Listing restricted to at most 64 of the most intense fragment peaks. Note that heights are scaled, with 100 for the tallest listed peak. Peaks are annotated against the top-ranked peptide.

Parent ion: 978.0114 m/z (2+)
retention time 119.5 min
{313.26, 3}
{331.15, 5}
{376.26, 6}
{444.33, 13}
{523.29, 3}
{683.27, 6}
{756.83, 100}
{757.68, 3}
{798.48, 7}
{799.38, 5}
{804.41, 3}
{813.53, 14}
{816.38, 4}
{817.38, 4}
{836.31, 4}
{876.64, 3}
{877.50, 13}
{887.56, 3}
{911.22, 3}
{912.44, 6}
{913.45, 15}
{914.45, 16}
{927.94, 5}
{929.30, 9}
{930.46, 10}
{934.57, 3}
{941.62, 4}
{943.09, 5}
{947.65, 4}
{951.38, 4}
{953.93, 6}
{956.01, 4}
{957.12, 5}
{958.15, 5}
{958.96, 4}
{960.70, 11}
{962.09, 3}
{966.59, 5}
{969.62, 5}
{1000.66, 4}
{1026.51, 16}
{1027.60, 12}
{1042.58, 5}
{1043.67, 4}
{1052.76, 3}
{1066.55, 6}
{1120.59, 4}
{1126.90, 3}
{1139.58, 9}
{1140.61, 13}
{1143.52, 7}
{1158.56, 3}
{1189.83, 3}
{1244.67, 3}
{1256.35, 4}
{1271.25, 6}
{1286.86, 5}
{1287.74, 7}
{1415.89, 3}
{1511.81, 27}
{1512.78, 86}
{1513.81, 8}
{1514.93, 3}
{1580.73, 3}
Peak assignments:
m/z 756.83: y10++
m/z 1511.81: y10
m/z 1026.51: y6
m/z 913.45: y5
m/z 444.33: b4
m/z 1140.61: b10-NH3
m/z 1027.60: y6 iso1
m/z 1139.58: y7
m/z 376.26: y1
m/z 912.44: b8-NH3
m/z 683.27: y3
m/z 1042.58: b9
m/z 331.15: b3
m/z 1043.67: b9 iso1
m/z 816.38: b7
m/z 1244.67: a11
m/z 313.26: b3-H2O
Peptide: TTQIPQFLLDDC[Carbamidomethyl]FK[TMT6plex]
Reliability: 99%
Mods: carbamidomethylation on C12 and a TMT 6/10/11-plex tag on K14
Calculated monoisotopic mass: 1954.0073 Da
Precursor error: +0.5 ppm
Intensity explained: 43%
Cleavages seen: 7 of 13
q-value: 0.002
Organism: Homo sapiens
Neutral mass: 1954.008 Da

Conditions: Sample source (organism): Homo sapiens. Conditions of this sample: fraction: 2. For digestion, trypsin was used. Tandem mass spectra were obtained on Orbitrap Fusion Lumos by means of CID fragmentation. Fragments were measured at unit resolution, so match them within 0.5 m/z.